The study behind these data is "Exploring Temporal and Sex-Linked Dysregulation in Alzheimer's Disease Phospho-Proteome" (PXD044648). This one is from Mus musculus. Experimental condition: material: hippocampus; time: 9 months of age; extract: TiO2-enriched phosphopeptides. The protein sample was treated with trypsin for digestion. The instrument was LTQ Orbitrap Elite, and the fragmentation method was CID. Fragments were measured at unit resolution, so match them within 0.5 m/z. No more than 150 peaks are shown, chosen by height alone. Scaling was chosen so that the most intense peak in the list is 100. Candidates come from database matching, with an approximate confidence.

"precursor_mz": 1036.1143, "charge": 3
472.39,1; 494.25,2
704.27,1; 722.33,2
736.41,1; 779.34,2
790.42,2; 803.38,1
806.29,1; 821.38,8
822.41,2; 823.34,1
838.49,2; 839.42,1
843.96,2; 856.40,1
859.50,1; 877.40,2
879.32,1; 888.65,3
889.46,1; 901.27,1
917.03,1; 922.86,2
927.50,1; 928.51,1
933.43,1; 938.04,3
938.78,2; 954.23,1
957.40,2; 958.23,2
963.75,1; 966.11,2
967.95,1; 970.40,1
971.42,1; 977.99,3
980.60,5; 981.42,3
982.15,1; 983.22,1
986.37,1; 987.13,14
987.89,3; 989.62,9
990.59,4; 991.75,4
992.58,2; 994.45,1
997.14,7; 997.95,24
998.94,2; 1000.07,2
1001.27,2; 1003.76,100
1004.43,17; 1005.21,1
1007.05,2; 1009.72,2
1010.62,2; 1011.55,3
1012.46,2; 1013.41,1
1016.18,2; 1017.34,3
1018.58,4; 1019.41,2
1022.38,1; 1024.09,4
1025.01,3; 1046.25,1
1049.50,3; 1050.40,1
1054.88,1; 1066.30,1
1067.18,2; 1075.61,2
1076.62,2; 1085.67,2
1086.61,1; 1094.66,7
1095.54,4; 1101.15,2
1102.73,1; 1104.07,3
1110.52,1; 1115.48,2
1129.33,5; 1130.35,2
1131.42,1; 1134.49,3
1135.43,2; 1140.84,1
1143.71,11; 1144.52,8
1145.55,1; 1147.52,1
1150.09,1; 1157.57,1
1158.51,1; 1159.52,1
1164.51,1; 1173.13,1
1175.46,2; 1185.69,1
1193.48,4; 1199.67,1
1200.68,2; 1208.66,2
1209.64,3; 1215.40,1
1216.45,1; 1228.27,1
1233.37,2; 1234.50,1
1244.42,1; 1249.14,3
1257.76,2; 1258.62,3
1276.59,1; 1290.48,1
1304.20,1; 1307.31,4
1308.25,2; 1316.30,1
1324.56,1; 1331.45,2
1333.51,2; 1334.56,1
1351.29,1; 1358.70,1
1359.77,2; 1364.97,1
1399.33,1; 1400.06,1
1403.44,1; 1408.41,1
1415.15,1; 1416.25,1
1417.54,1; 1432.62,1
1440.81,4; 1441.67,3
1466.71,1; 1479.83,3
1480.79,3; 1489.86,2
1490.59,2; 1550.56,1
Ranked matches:
#1 KYSDVEVPASVTGHSFAS[Phospho]DGDSGTC[Carbamidomethyl]SPLR, uncertain, 55%
#2 KYSDVEVPASVTGHSFASDGDS[Phospho]GTC[Carbamidomethyl]SPLR, outside chance, 15%
#3 KYSDVEVPASVTGHSFASDGDSGTC[Carbamidomethyl]S[Phospho]PLR, outside chance, 10%
#4 KYSDVEVPASVTGHS[Phospho]FASDGDSGTC[Carbamidomethyl]SPLR, outside chance, 5%
Fragment assignments for the first candidate: 1003.76 precursor-H3PO4^3+, 1143.71 y22^2+, 989.62 b9, 821.38 b7, 1094.66 y22-H3PO4^2+, 980.60 b19-H3PO4^2+, 990.59 b9 13C, 1440.81 y28-H3PO4^2+, 1307.31 y25^2+, 1049.50 y10, 888.65 b17^2+, 877.40 y8, 822.41 b7 13C, 1489.86 y28^2+, 1076.62 b10, 494.25 b4, 1208.66 y24-H3PO4^2+, 1175.46 b11, 1010.62 y20-H3PO4^2+, 1050.40 y10 13C